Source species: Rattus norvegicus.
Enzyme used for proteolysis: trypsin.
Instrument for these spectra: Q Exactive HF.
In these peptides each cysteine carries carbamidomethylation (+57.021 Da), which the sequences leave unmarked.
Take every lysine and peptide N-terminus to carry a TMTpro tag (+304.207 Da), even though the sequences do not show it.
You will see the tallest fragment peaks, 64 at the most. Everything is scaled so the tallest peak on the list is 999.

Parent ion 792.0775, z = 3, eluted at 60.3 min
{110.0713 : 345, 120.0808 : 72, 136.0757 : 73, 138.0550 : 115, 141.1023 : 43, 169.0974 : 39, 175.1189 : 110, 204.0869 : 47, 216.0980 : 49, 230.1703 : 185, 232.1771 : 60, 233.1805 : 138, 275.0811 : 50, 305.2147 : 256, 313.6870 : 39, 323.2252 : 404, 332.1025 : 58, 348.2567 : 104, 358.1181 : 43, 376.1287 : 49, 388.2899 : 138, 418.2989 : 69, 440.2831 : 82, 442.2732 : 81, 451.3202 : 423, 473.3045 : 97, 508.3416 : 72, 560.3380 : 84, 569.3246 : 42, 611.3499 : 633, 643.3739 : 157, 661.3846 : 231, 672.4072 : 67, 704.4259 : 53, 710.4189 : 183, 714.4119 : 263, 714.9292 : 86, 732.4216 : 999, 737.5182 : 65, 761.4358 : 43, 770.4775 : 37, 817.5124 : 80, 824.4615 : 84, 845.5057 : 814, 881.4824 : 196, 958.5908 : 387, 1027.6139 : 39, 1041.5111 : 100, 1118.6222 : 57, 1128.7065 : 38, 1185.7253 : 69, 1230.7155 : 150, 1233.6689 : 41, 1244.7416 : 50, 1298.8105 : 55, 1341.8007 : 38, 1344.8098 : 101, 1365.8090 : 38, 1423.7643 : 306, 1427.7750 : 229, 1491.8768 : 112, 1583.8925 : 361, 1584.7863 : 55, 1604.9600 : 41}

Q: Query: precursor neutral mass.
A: Mass (neutral) 2373.211 Da, computed as (m/z − 1.00728) × 3.

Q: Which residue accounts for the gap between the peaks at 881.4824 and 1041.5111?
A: The step is 160.0287; cysteine (C) with carbamidomethylation has residue mass 160.0306 and matches it.

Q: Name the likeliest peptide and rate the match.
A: {"PASTAILCNTCGNVCK": "99%"}

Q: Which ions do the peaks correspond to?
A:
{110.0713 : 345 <n/a>, 120.0808 : 72 <n/a>, 136.0757 : 73 <n/a>, 138.0550 : 115 <n/a>, 141.1023 : 43 <n/a>, 169.0974 : 39 <n/a>, 175.1189 : 110 <n/a>, 204.0869 : 47 <n/a>, 216.0980 : 49 <internal NT>, 230.1703 : 185 <n/a>, 232.1771 : 60 <n/a>, 233.1805 : 138 <n/a>, 275.0811 : 50 <internal CN>, 305.2147 : 256 <tag ion>, 313.6870 : 39 <n/a>, 323.2252 : 404 <n/a>, 332.1025 : 58 <internal CGN>, 348.2567 : 104 <n/a>, 358.1181 : 43 <internal CNT-H2O>, 376.1287 : 49 <internal CNT>, 388.2899 : 138 <n/a>, 418.2989 : 69 <n/a>, 440.2831 : 82 <n/a>, 442.2732 : 81 <n/a>, 451.3202 : 423 <y1>, 473.3045 : 97 <b2>, 508.3416 : 72 <n/a>, 560.3380 : 84 <b3>, 569.3246 : 42 <n/a>, 611.3499 : 633 <y2>, 643.3739 : 157 <b4-H2O>, 661.3846 : 231 <b4>, 672.4072 : 67 <n/a>, 704.4259 : 53 <a5>, 710.4189 : 183 <y3>, 714.4119 : 263 <b5-H2O>, 714.9292 : 86 <n/a>, 732.4216 : 999 <b5>, 737.5182 : 65 <n/a>, 761.4358 : 43 <n/a>, 770.4775 : 37 <n/a>, 817.5124 : 80 <a6>, 824.4615 : 84 <y4>, 845.5057 : 814 <b6>, 881.4824 : 196 <y5>, 958.5908 : 387 <b7>, 1027.6139 : 39 <n/a>, 1041.5111 : 100 <y6>, 1118.6222 : 57 <b8>, 1128.7065 : 38 <n/a>, 1185.7253 : 69 <n/a>, 1230.7155 : 150 <n/a>, 1233.6689 : 41 <n/a>, 1244.7416 : 50 <n/a>, 1298.8105 : 55 <n/a>, 1341.8007 : 38 <n/a>, 1344.8098 : 101 <n/a>, 1365.8090 : 38 <n/a>, 1423.7643 : 306 <n/a>, 1427.7750 : 229 <n/a>, 1491.8768 : 112 <n/a>, 1583.8925 : 361 <n/a>, 1584.7863 : 55 <n/a>, 1604.9600 : 41 <n/a>}

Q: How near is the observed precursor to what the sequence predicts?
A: Calculated m/z: 792.0773; error: +0.3 ppm.